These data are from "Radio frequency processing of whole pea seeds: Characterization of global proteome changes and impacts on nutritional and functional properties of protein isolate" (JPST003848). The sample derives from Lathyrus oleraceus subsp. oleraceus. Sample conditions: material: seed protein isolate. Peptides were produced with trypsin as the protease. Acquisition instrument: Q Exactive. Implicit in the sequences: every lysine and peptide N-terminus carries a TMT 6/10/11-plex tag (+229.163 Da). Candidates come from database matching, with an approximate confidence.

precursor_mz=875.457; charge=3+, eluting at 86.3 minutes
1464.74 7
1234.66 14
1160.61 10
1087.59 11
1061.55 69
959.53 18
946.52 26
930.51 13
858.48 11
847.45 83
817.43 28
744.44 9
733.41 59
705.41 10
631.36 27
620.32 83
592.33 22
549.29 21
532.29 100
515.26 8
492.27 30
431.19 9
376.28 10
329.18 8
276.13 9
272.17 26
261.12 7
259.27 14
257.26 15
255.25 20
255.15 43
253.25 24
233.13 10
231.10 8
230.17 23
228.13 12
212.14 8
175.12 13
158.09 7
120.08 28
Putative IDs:
- FDGALNVDVTEFQTNLVPYPR | 0.65
- FDGAINVDVTEFQTNLVPYPR | 0.35
Ions assigned for the first candidate: y4 532.29; b6 847.45; b4 620.32; b8 1061.55; b5 733.41; y2-17 255.15; b2 492.27; imm F 120.08; y5 631.36; b7 946.52; y2 272.17; whole tag 230.17; a4 592.33; b3 549.29; y8 959.53; y10 1234.66; y1 175.12; internal LN 228.13; y7 858.48; y9 1087.59; b9 1160.61; a5 705.41; internal PY-28 233.13; y6 744.44; internal FQ 276.13; internal TNL 329.18; y4-17 515.26; internal TE 231.10; internal PY 261.12; y12 1464.74; y1-17 158.09